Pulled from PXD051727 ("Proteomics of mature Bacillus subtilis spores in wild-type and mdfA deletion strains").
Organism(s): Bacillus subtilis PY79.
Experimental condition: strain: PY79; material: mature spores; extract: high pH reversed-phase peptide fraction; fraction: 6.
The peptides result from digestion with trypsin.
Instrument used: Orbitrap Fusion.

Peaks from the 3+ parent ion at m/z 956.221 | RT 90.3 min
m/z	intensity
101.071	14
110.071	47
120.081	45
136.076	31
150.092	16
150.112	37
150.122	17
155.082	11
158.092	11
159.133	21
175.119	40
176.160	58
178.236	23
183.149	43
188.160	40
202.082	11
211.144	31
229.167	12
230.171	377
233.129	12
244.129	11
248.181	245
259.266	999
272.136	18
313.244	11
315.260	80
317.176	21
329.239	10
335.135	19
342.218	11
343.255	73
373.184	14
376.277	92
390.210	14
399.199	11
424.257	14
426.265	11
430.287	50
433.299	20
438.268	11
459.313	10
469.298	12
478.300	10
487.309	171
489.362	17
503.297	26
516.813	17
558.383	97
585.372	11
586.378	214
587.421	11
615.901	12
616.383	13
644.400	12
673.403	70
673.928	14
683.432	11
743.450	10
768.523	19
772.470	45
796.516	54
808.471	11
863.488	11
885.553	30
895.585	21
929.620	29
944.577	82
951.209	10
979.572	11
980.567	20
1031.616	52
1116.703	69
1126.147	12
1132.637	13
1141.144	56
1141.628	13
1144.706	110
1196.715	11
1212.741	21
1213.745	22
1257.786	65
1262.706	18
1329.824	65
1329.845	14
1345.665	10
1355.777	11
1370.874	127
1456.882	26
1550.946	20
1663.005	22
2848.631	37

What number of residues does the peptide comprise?
22 residues in total.

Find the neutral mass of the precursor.
Multiplying (m/z − 1.00728) by 3 gives a neutral mass of 2865.641 Da.

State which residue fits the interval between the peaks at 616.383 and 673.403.
The residue matching the gap of 57.020 is glycine (G), residue mass 57.021.

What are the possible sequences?
[+229.1629]-ISGVPIVNNEEDQK[+229.1629]LVGIITNR (very high)

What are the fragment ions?
175.119: y1, 390.210: y3, 503.297: y4, 616.383: y5, 673.403: y6, 772.470: y7, 885.553: y8, 1370.874: y10, 743.450: y11^2, 1141.144: y18^2, 1262.706: y21^2, 343.255: b1, 430.287: b2, 487.309: b3, 586.378: b4, 683.432: b5, 796.516: b6, 895.585: b7, 1126.147: b17^2, 158.092: y1-17, 272.136: y2-17, 373.184: y3-17, 863.488: y13-18^2, 1132.637: y18-17^2, 469.298: b3-18, 315.260: a1, 459.313: a3, 558.383: a4, 768.523: a6, 244.129: internal SGV, 424.257: internal PIVN, 101.071: imm(Q), 230.171: whole tag

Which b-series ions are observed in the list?
b1, b2, b3, b4, b5, b6, b7 and b17.

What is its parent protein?
Inosine-5'-monophosphate dehydrogenase (guaB, P21879), residues 120 to 141.